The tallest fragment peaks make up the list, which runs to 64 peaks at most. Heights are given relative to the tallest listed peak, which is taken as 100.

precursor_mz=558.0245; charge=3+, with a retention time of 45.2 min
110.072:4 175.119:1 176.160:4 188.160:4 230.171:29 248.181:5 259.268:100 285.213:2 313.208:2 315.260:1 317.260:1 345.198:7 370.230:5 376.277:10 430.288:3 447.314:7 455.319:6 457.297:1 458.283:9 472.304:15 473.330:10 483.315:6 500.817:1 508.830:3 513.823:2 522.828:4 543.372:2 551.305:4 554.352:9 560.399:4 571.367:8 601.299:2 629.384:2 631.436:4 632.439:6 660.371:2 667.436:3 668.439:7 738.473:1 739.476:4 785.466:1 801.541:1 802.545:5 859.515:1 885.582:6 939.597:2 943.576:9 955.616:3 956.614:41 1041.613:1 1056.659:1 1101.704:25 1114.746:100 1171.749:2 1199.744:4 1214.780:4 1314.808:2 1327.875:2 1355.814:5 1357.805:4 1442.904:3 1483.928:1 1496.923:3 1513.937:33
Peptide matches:
#1 [TMT6plex]-DIIPSSK[TMT6plex]PK[TMT6plex] - fairly high, 90%
Modified residues: a TMT 6/10/11-plex tag on the N-terminus, a TMT 6/10/11-plex tag on K7 and a TMT 6/10/11-plex tag on K9
Elemental formula: C68[13C]12H137N14[15N]3O20
Intensity explained: 21%
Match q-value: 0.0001
Measured neutral mass: 1671.052 Da
Fragment ions:
230.171 cleaved tag
345.198 b1
376.277 y1
430.288 a2
455.319 y2-H2O
458.283 b2
473.330 y2
543.372 a3
571.367 b3
1101.704 y6
1171.749 a7
1199.744 b7
1214.780 y7
1327.875 y8

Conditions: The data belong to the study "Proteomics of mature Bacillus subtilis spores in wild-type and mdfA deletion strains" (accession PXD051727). The origin of the sample is Bacillus subtilis PY79. The sample: strain: PY79; material: mature spores; extract: high pH reversed-phase peptide fraction; fraction: 6. Cleavage enzyme: trypsin. The spectra were recorded on Orbitrap Fusion.